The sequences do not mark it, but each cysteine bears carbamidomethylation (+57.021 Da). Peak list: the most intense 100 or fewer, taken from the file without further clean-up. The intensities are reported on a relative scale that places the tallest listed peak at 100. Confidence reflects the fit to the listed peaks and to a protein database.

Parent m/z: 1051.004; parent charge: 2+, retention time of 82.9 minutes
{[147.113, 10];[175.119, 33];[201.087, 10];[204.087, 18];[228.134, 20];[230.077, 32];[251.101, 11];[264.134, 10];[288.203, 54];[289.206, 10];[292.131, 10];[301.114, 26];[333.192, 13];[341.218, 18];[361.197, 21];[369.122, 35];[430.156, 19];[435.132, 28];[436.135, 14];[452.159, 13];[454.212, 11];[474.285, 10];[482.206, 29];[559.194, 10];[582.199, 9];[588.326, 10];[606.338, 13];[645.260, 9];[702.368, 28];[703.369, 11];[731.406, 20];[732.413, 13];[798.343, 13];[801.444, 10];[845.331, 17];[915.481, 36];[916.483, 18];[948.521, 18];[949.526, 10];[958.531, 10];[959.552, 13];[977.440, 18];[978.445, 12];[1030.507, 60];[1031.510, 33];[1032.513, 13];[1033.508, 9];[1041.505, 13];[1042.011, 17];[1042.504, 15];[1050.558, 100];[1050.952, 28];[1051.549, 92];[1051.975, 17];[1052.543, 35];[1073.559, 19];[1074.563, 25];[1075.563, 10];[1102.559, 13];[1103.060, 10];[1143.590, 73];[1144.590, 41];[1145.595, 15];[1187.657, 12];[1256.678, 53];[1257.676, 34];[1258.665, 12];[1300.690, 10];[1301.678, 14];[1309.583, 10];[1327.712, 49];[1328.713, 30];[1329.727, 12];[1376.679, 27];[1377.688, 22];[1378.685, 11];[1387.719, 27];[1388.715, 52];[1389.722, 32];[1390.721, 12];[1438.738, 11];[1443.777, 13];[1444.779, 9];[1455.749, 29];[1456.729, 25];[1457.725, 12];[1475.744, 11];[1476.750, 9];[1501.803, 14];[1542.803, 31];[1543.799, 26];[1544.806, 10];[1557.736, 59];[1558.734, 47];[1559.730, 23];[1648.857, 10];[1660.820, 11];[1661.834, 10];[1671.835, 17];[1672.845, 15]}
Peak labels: 175.119: y1+ +R, 361.197: y2+ +W, 474.285: y3+ +L, 588.326: y4+ +N, 702.368: y5+ +N, 801.444: y6+ +V, 915.481: y7+ +N, 1030.507: y8+ +D, 1143.590: y9+ +L, 1256.678: y10+ +L, 1327.712: y11+ +A, 1542.803: y13+ +SQ, 1671.835: y14+ +E, 230.077: b2+ +ND, 301.114: b3+ +A, 430.156: b4+ +E, 559.194: b5+ +E, 845.331: b8+ +SQA, 1438.738: y12-NH3+, 703.369: y5+ isotope, 916.483: y7+ isotope, 1031.510: y8+ isotope, 1032.513: y8+ 2nd isotope, 1033.508: y8+ 3rd isotope, 1144.590: y9+ isotope, 1145.595: y9+ 2nd isotope, 1257.676: y10+ isotope, 1328.713: y11+ isotope, 1329.727: y11+ 2nd isotope, 1543.799: y13+ isotope, 1544.806: y13+ 2nd isotope, 1672.845: y14+ isotope
First choice: NDAEESQALLDNVNNLWR, secure
Molecular formula: C88H137N27O33; Calculated monoisotopic mass: 2099.9872 Da; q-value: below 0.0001; From protein: Tripeptidyl-peptidase 2 (100122357, A0A7M7IQV3); Residues: 1174-1191; Taxon: Nasonia vitripennis; Neutral mass: 2099.993 Da
Looks chimeric with: QYCFISNIDNLGATVDLR [z=2] - 288.203: y2+, 292.131: b2+, 452.159: b3+, 731.406: y7+, 958.531: y9+, 1073.559: y10+, 1300.690: y12+, 1387.719: y13+

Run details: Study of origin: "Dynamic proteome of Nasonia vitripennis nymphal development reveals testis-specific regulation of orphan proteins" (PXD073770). Species sampled: Nasonia vitripennis. The digesting enzyme was trypsin. Tandem mass spectra were obtained on Q Exactive HF.